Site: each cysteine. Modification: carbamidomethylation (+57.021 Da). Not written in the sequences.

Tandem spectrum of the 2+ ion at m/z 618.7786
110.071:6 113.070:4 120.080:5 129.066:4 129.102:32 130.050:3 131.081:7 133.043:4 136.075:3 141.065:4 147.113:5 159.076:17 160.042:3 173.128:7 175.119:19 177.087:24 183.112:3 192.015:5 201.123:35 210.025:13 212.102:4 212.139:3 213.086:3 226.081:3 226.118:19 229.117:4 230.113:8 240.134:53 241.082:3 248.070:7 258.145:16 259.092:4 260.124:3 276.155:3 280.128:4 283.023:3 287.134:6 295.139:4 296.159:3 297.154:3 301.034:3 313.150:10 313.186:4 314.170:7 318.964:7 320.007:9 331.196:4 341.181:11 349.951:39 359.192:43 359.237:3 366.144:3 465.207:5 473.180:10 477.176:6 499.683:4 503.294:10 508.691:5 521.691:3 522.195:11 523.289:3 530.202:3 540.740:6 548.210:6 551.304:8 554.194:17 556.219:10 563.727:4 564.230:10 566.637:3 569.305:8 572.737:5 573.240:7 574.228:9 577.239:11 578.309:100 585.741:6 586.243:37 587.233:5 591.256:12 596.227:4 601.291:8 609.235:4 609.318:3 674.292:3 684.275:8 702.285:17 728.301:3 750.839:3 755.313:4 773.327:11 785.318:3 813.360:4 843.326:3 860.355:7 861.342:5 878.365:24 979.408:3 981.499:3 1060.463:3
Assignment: GTVTPQSCTQAS
Match probability: 60%
Measured neutral mass: 1235.543 Da
Marked peaks:
240.134,b3-H2O
359.192,b4
177.087,y2
878.365,y8
159.076,b2
702.285,int(PQSCTQ)
258.145,b3
341.181,b4-H2O
313.150,int(PQS)
473.180,int(PQSC)
574.228,int(PQSCT)
860.355,y8-H2O
131.081,a2
477.176,int(QSCT)
548.210,y5-H2O
287.134,y3-H2O
861.342,y8-NH3
141.065,b2-H2O
331.196,a4
813.360,b8-H2O
133.043,imm C(cam)
295.139,int(PQS-H2O)
1060.463,b10
979.408,y9

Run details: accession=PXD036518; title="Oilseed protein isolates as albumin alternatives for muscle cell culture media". Sample conditions: organism: Glycine max; material: soybean protein isolate; extract: alkaline extraction, acid precipitation, soluble at pH 7.2, ultrafiltration 3 kDa. The protease used was trypsin. MS2 spectra: HCD, acquired on Orbitrap Exploris 480.